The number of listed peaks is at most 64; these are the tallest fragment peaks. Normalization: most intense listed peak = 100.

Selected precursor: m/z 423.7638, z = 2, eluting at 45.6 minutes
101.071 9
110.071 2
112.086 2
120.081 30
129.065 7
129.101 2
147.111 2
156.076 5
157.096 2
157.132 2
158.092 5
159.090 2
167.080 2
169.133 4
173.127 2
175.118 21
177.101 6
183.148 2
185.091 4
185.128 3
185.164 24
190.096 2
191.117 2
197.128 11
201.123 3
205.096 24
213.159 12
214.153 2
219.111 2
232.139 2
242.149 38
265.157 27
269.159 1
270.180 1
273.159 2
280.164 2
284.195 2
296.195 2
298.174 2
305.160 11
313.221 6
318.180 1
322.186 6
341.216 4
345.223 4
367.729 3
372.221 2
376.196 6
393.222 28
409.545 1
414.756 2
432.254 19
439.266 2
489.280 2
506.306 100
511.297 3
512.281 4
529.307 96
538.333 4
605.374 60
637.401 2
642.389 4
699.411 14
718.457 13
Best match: GAILFIGR
ID confidence: probable, 95%
Other candidates: none in contention
Molecular formula: C40H67N11O9
Calculated monoisotopic mass: 845.5123 Da
Precursor mass error: +0.9 ppm
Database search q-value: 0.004
Order not fixed by the main ion series: G1-A2, L4-F5
Fragment ions:
y5 605.374
b3 242.149
imm(F) 120.081
y1 175.118
y6 718.457
a2 101.071
b2 129.065
y1-NH3 158.092
y3 345.223
y2 232.139
a3 214.153
imm(R-NH3) 112.086
prec-H2O²⁺ 414.756
int FIG 318.180

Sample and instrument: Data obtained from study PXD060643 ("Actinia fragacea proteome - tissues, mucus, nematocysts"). The sample was sourced from Actinia fragacea. The sample: extract: SDT buffer protein extract, trypsin digest. Digestion: trypsin. The mass spectrometer used for acquisition was Q Exactive HF.